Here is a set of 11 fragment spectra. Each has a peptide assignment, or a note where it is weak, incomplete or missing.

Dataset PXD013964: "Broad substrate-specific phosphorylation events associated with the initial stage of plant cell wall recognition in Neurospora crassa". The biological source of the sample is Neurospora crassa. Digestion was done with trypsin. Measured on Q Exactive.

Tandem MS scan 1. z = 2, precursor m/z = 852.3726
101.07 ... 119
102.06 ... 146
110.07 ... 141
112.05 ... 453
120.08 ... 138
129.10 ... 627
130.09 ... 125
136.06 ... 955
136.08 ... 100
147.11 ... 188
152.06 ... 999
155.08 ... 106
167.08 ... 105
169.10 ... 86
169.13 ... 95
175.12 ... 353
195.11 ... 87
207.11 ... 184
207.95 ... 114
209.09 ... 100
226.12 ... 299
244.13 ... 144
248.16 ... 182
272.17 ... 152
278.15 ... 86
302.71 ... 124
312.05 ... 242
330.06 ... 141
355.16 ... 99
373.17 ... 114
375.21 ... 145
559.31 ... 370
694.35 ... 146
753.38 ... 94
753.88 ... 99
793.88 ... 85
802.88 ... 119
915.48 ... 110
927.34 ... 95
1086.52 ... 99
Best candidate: DKEQGSQSLSTS[Phospho]PMK via the M+1 peak [0.25]; else DKEQGSQS[Phospho]LSTSPMK via the M+1 peak [0.20]; else DKEQGSQSLS[Phospho]TSPMK via the M+1 peak [0.15]; else DKEQGS[Phospho]QSLSTSPMK via the M+1 peak [0.15]; else another sequence or form [0.25]
These differ only in where the modification sits.
Peak annotations (top candidate): y1 (147.11) | y2 (278.15) | y3 (375.21) | b2 (244.13) | b3 (373.17) | y1-H2O (129.10) | y1-NH3 (130.09) | b2-H2O (226.12) | b3-H2O (355.16) | p-H3PO4++ (802.88) | imm. Q (101.07) | imm. E (102.06)

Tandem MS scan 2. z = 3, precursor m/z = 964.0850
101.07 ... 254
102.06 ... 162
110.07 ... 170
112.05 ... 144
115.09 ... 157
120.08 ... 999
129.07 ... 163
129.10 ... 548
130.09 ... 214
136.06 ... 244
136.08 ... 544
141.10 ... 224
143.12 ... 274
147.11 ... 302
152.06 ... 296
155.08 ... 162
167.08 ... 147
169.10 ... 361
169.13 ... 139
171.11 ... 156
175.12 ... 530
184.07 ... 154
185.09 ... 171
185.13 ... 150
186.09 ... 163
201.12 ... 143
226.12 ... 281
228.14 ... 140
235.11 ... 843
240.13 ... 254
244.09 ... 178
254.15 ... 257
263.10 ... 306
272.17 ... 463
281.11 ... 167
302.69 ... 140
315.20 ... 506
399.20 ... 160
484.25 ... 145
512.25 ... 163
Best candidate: no reliable match

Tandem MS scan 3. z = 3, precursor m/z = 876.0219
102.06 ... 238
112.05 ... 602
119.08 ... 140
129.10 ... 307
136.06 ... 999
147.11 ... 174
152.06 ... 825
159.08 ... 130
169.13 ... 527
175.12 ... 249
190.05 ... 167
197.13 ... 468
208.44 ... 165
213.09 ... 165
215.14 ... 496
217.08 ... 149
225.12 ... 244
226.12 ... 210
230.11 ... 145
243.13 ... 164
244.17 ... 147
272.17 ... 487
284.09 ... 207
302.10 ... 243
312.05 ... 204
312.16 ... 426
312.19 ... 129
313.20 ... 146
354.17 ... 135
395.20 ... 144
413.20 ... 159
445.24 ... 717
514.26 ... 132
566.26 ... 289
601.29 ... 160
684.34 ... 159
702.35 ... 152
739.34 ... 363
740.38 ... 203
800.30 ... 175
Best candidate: ELEGDEAGTGTPVDTSS[Phospho]VTSS[Phospho]PSNK via the M+1 peak [0.35]; else ELEGDEAGTGTPVDTS[Phospho]SVTSS[Phospho]PSNK via the M+1 peak [0.20]; else ELEGDEAGTGTPVDT[Phospho]SSVTSS[Phospho]PSNK via the M+1 peak [0.20]; else ELEGDEAGTGT[Phospho]PVDTSSVTSS[Phospho]PSNK via the M+1 peak [0.05]; else another sequence or form [0.20]
These differ only in where the modification sits.
Peak annotations (top candidate): y1 (147.11) | y4 (445.24) | y7 (800.30) | b2 (243.13) | y1-H2O (129.10) | y5-H3PO4 (514.26) | y6-H3PO4 (601.29) | y7-H3PO4 (702.35) | b2-H2O (225.12) | b3-H2O (354.17) | a1 (102.06) | a2 (215.14) | internal-AGT (230.11) | internal-EGD-H2O (284.09) | internal-EGD (302.10) | internal-PVD (312.16) | internal-TPVD (413.20)

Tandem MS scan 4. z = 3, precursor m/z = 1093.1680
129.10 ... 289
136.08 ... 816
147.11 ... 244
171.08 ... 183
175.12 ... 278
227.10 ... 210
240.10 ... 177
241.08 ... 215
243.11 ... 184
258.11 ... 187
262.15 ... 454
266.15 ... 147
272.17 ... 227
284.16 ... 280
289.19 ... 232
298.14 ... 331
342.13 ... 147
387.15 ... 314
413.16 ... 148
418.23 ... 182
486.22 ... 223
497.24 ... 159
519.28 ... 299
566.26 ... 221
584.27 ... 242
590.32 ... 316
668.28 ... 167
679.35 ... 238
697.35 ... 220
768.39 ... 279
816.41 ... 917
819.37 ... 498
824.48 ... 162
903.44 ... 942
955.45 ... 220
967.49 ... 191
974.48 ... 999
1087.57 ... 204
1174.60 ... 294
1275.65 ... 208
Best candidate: TS[Phospho]ISSGSIAQASTYSGSTAYTSIASPEATEAAK via the M+2 peak [0.25]; else TSISSGS[Phospho]IAQASTYSGSTAYTSIASPEATEAAK via the M+2 peak [0.15]; else TSISS[Phospho]GSIAQASTYSGSTAYTSIASPEATEAAK via the M+2 peak [0.10]; else T[Phospho]SISSGSIAQASTYSGSTAYTSIASPEATEAAK via the M+2 peak [0.10]; else another sequence or form [0.40]
These differ only in where the modification sits.
Peak annotations (top candidate): y1 (147.11) | y3 (289.19) | y4 (418.23) | y5 (519.28) | y6 (590.32) | y8 (816.41) | y9 (903.44) | y10 (974.48) | y11 (1087.57) | y12 (1174.60) | y13 (1275.65) | y1-H2O (129.10) | b2-H3PO4 (171.08) | b3-H3PO4 (284.16) | internal-PE (227.10) | internal-PEA (298.14) | imm. Y (136.08)

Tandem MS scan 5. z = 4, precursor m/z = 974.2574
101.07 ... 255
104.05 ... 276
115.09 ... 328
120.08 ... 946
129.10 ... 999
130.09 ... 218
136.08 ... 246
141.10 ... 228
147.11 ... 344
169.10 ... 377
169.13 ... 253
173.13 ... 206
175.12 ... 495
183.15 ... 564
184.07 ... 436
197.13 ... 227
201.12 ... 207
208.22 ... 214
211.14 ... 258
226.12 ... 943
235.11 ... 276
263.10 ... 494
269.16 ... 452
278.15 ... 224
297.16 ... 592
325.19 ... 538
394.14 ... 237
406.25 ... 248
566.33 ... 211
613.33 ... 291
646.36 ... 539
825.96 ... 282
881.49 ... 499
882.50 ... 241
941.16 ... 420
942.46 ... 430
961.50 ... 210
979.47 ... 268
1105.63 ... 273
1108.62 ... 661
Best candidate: S[Phospho]AKPSPFLAPQASGSAVPINLQPGRPGIASPATPASLMK via the M+2 peak [0.30]; else S[Phospho]AKPSPFLAPQ[Deamidated]ASGSAVPINLQPGRPGIASPATPASLMK via the M+1 peak [0.15]; else SAKPS[Phospho]PFLAPQASGSAVPINLQPGRPGIASPATPASLMK via the M+2 peak [0.10]; else another sequence or form [0.45]
Peak annotations (top candidate): y1 (147.11) | y2 (278.15) | y6 (646.36) | y17++ (825.96) | y22++ (1108.62) | b3++ (184.07) | b9 (979.47) | y1-H2O (129.10) | y1-NH3 (130.09) | y13-H2O++ (613.33) | b3-H3PO4 (269.16) | b9-H3PO4 (881.49) | internal-APQ (297.16) | internal-PIN (325.19) | internal-PINLQ (566.33) | imm. Q (101.07) | imm. M (104.05) | imm. F (120.08)

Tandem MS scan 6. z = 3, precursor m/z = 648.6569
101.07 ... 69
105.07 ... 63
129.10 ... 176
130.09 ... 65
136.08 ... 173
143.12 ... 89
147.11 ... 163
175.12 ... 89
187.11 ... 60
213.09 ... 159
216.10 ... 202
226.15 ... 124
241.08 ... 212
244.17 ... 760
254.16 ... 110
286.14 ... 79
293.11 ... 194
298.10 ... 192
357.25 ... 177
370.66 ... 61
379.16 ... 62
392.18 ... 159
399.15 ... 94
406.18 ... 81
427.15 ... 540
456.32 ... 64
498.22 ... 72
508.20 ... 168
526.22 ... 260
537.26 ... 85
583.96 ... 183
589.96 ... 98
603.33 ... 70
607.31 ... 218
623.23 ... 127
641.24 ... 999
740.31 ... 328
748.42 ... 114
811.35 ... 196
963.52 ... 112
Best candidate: no confident match

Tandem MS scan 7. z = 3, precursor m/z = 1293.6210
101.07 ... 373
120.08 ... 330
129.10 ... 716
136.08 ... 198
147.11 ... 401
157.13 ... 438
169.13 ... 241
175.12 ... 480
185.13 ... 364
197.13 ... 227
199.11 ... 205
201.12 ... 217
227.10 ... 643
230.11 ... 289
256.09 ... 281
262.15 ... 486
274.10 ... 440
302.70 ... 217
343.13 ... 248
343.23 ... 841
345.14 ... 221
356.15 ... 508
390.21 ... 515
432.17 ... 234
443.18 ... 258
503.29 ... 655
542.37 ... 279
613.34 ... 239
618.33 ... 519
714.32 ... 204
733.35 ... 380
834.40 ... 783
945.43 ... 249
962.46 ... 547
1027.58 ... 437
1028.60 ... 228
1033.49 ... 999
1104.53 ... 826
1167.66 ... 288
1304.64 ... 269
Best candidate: ASDASPEMEQVKGNELAIVPEESSIAS[Phospho]PSSVDAKPVK via the M+2 peak [0.50]; else ASDASPEMEQVKGNELAIVPEESS[Phospho]IASPSSVDAKPVK via the M+2 peak [0.05]; else another sequence or form [0.45]
These differ only in where the modification sits.
Peak annotations (top candidate): y1 (147.11) | y3 (343.23) | y5 (542.37) | y10 (1027.58) | b3 (274.10) | b4 (345.14) | b5 (432.17) | y1-H2O (129.10) | b3-H2O (256.09) | internal-PEE (356.15) | internal-PEES (443.18) | imm. Q (101.07)

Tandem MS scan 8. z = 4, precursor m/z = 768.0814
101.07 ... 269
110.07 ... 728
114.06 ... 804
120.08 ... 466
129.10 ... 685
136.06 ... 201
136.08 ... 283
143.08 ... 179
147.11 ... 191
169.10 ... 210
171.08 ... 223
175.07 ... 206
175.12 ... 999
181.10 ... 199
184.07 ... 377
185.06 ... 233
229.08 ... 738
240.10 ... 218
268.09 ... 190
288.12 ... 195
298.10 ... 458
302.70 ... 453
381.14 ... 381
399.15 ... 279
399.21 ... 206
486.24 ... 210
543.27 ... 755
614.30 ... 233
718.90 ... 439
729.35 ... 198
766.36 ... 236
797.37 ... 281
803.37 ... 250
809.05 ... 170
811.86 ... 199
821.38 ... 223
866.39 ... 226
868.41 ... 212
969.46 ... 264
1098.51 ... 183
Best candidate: ADS[Phospho]TEQSAAAQLLQQHLETAS[Phospho]NAGSSHR via the M+1 peak [0.35]; else ADSTEQS[Phospho]AAAQLLQQHLETAS[Phospho]NAGSSHR via the M+1 peak [0.30]; else ADST[Phospho]EQSAAAQLLQQHLETAS[Phospho]NAGSSHR via the M+1 peak [0.25]
These differ only in where the modification sits.
Peak annotations (top candidate): y1 (175.12) | y3 (399.21) | y4 (486.24) | y5 (543.27) | y6 (614.30) | y8-H3PO4 (797.37) | y9-H3PO4 (868.41) | y10-H3PO4 (969.46) | y11-H3PO4 (1098.51) | imm. Q (101.07) | imm. H (110.07)

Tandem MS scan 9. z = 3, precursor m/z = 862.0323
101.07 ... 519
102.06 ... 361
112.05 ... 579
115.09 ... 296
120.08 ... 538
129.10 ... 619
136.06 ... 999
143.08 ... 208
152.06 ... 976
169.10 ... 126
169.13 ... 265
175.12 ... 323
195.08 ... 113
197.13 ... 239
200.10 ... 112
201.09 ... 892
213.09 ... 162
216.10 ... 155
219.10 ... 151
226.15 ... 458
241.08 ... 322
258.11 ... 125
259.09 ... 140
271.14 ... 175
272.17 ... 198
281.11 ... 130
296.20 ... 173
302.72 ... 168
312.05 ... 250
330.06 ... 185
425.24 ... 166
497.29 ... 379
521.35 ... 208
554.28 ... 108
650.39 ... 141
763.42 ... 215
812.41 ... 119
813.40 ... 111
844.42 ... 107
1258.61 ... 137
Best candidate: none found

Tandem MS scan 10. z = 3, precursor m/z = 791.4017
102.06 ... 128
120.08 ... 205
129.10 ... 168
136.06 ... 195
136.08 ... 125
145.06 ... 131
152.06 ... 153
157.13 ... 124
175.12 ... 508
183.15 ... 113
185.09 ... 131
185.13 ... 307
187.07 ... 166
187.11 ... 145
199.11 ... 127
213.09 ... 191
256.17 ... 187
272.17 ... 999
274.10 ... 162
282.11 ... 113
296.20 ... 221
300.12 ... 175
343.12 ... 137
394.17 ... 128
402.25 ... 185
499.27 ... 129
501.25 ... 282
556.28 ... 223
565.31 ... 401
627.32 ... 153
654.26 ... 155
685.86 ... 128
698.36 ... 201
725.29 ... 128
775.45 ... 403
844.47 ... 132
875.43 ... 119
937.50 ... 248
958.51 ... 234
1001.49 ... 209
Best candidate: ALAPPSPSPSVGSVASAVAAGSGT[Phospho]PR via the M+1 peak [0.80]; else ALAPPSPSPSVGSVASAVAAGS[Phospho]GTPR via the M+1 peak [0.10]
These differ only in where the modification sits.
Peak annotations (top candidate): y1 (175.12) | y2 (272.17) | y6 (654.26) | y7 (725.29) | b2 (185.13) | b3 (256.17) | y5-H3PO4 (499.27) | y6-H3PO4 (556.28) | y7-H3PO4 (627.32) | y8-H3PO4 (698.36) | a2 (157.13)

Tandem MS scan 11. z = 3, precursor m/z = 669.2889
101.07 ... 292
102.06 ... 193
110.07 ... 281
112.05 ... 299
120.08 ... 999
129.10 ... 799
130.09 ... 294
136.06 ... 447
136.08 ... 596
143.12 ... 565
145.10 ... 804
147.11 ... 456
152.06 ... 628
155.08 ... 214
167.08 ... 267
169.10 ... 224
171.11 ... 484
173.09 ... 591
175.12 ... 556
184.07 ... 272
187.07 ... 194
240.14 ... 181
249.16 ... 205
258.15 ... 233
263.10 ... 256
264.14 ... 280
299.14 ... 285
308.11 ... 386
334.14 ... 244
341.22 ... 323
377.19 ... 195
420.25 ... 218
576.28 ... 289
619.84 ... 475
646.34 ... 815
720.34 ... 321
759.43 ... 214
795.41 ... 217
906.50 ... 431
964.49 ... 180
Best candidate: no reliable match